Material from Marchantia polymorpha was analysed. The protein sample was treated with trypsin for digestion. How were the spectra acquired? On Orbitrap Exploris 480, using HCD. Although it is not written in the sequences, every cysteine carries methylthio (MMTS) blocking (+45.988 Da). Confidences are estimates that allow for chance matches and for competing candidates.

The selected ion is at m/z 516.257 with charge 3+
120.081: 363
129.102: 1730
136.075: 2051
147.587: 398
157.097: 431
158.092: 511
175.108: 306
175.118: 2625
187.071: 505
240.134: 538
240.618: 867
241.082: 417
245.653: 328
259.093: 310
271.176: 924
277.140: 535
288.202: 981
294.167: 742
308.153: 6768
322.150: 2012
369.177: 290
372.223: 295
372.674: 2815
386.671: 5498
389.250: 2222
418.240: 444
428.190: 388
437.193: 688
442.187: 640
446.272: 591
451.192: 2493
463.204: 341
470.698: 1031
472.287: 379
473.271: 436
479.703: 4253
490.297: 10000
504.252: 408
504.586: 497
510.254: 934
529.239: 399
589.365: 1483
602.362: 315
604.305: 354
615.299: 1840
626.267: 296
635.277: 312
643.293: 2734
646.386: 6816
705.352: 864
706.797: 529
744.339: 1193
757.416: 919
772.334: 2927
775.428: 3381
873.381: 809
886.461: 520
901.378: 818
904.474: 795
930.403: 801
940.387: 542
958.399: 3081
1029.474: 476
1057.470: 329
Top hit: HREGYEEGVTTLR (confidence 0.99)
PTMs: none; Formula: C65H103N21O23; Calculated mass: 1545.7536 Da; Explained intensity: 83%; Bond coverage: 11 of 12; Source protein: Putative rRNA methyltransferase (AXG93_1774s1070, A0A176W1Q6); Order not shown by the fragments: E3-G4
Labelled peaks:
m/z 490.30: y(4)
m/z 646.39: y(6)
m/z 386.67: b(6)(2+)
m/z 479.70: b(8)(2+)
m/z 775.43: y(7)
m/z 958.40: b(8)
m/z 772.33: b(6)
m/z 643.29: b(5)
m/z 175.12: y(1)
m/z 451.19: b(7)(2+)
m/z 389.25: y(3)
m/z 136.08: immonium Y
m/z 322.15: b(5)(2+)
m/z 615.30: a(5)
m/z 129.10: internal-GV-CO
m/z 589.37: y(5)
m/z 744.34: a(6)
m/z 470.70: b(8)-H2O(2+)
m/z 288.20: y(2)
m/z 510.25: precursor-H2O(3+)
m/z 271.18: y(2)-NH3
m/z 757.42: y(7)-H2O
m/z 240.62: b(4)(2+)
m/z 705.35: y(12)(2+)
m/z 901.38: b(7)
m/z 873.38: a(7)
m/z 930.40: a(8)
m/z 904.47: y(8)
m/z 294.17: b(2)
m/z 442.19: b(7)-H2O(2+)
m/z 940.39: b(8)-H2O
m/z 277.14: b(2)-NH3
m/z 886.46: y(8)-H2O
m/z 158.09: y(1)-NH3
m/z 187.07: internal-EG
m/z 1029.47: a(9)
m/z 473.27: y(4)-NH3
m/z 157.10: internal-GV
m/z 241.08: internal-EE-H2O
m/z 529.24: b(9)(2+)
m/z 147.59: b(2)(2+)
m/z 472.29: y(4)-H2O
m/z 463.20: b(4)-NH3
m/z 1057.47: b(9)
m/z 245.65: y(4)(2+)
m/z 259.09: internal-EE
m/z 626.27: b(5)-NH3
m/z 372.22: y(3)-NH3